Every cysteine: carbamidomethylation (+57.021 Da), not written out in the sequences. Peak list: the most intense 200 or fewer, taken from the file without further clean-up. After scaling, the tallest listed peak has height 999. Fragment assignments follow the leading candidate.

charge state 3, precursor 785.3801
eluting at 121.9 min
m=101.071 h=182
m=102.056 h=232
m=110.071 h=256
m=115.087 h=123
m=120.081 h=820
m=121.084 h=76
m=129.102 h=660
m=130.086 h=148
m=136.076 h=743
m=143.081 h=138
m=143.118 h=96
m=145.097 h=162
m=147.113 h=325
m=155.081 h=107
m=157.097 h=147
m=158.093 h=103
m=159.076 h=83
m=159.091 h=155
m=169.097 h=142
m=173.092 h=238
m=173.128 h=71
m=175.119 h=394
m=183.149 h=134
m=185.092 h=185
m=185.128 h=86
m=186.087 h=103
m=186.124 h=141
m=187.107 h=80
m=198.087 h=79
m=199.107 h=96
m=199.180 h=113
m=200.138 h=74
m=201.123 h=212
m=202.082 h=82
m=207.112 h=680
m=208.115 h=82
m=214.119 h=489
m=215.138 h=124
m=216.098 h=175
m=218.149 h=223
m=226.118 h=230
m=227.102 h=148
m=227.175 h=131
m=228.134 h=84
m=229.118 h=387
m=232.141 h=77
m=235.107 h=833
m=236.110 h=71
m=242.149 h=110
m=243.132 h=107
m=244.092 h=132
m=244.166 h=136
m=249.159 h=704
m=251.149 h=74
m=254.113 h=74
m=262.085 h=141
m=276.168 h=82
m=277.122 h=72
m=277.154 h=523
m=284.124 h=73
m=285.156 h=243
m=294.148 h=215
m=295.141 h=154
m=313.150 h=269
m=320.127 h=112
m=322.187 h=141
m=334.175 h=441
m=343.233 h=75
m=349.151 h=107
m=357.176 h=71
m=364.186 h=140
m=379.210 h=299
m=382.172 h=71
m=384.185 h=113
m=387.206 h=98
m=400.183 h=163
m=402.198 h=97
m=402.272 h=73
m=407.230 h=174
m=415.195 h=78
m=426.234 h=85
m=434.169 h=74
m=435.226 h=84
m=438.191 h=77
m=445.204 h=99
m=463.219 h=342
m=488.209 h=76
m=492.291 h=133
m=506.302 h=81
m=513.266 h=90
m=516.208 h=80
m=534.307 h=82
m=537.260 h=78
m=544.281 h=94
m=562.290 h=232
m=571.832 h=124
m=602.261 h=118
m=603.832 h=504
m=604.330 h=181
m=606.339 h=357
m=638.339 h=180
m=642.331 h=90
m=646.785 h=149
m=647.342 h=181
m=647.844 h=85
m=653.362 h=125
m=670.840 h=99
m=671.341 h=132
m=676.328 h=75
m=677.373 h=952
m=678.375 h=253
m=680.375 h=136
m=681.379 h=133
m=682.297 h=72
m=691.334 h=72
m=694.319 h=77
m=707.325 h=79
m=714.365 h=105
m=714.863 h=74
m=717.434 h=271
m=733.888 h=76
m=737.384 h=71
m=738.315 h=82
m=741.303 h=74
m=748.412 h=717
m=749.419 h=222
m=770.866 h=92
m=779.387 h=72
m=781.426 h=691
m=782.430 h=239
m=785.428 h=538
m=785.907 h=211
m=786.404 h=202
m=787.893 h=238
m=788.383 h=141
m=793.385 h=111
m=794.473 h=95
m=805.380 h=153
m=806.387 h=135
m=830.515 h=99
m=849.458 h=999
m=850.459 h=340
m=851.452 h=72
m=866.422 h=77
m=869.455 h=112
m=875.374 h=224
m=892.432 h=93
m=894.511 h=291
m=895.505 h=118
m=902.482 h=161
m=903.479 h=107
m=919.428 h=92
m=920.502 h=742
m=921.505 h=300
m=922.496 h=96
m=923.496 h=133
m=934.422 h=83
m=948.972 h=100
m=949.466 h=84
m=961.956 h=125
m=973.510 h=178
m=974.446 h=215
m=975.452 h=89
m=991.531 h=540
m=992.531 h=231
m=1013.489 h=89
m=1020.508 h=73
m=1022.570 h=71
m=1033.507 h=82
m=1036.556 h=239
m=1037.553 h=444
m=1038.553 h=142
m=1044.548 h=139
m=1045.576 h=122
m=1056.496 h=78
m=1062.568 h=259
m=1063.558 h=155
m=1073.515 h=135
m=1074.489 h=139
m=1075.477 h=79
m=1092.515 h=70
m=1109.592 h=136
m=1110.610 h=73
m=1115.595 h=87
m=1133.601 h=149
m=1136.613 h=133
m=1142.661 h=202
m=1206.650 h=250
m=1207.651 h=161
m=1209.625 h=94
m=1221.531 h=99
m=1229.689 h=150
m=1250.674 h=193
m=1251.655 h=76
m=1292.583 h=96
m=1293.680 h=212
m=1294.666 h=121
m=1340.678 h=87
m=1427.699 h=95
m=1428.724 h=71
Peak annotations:
849.458 y8
677.373 y6
235.107 b2
120.081 imm. F
920.502 y9
748.412 y7
207.112 a2
991.531 y10
214.119 internal-AAA
334.175 b3
175.119 y1
606.339 y5
463.219 b4
850.459 y8+i
921.505 y9+i
379.210 y3
1062.568 y11
678.375 y6+i
285.156 internal-NIG
102.056 imm. E
562.290 b5
992.531 y10+i
749.419 y7+i
973.510 y10-H2O
902.482 y9-H2O
805.380 b7
1133.601 y12
322.187 y2
1074.489 b10-H2O
1044.548 y11-H2O
806.387 b7+i
492.291 y4
903.479 y9-H2O+i
158.093 y1-NH3
1221.531 b11
445.204 b4-H2O
1292.583 b12
544.281 b5-H2O
1115.595 y12-H2O
435.226 a4
934.422 b8
208.115 a2+i
1075.477 b10-NH3
121.084 imm. F+i
676.328 b6
779.387 p-H2O^3
236.110 b2+i
Best hit: SFVEVNEEGTEAAAATAANIGFR
Confidence: very strong
Mods: none
Calculated monoisotopic mass: 2353.1186 Da
Matched intensity: 37%
Bonds covered: 19 of 22
Protein: NK13 (Serpinb6b, O08804)
Location: 322-344
Protein's organism: Mus musculus

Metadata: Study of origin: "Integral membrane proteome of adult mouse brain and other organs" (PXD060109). The sample comes from Mus musculus. Recorded for this sample: genotype: wild type; material: lung; extract: integral membrane fraction (carbonate-extracted); time: adult. The sample was digested using trypsin.